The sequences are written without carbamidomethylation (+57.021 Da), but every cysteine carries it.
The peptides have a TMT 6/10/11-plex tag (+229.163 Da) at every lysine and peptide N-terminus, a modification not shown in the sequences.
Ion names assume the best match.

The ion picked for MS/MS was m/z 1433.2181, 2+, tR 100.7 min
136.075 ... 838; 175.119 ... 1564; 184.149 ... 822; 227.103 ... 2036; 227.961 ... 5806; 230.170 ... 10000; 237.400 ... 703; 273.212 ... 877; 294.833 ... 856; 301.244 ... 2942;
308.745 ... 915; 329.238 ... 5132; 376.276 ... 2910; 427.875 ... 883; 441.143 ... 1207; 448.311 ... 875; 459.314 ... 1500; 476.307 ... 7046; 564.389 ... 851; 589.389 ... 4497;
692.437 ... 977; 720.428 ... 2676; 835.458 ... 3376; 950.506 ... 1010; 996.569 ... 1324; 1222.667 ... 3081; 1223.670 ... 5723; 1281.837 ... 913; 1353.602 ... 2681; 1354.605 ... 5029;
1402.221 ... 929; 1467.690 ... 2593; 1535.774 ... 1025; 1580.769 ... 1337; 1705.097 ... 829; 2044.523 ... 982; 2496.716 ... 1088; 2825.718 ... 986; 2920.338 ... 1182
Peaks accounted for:
* 230.17 = tag ion
* 476.31 = b2
* 329.24 = b1
* 589.39 = b3
* 835.46 = b5
* 1222.67 = y8-64
* 301.24 = a1
* 376.28 = y1
* 1353.60 = b9
* 720.43 = b4
* 459.31 = y2-64
* 996.57 = y6-64
* 692.44 = a4
* 448.31 = a2
* 136.08 = Y immonium
Possible identities:
1. VFIMDNCEDLIPEYLNFM(ox)K, probable, 90%
Molecular formula: C124[13C]8H203N25[15N]2O37S3
Theoretical neutral mass: 2864.4204 Da
Matched intensity: 55%
Bond coverage: 7 of 18
From protein: Heat shock protein 83 (Hsp83, P02828)
Species: Drosophila melanogaster
Precursor neutral mass: 2864.422 Da
Order not fixed by the main ion series: N6-D9, L10-M18

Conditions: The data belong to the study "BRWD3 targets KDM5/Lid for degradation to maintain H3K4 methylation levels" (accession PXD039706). The specimen is from Drosophila melanogaster. Experimental condition: material: embryos; time: 18-24 h after egg laying; extract: anti-HA immunoprecipitation; mixed conditions: BRWD3-HA IP and Oregon-R control IP, 3 replicates each. The peptides result from digestion with trypsin. Instrument: Orbitrap Fusion (fragmentation by HCD).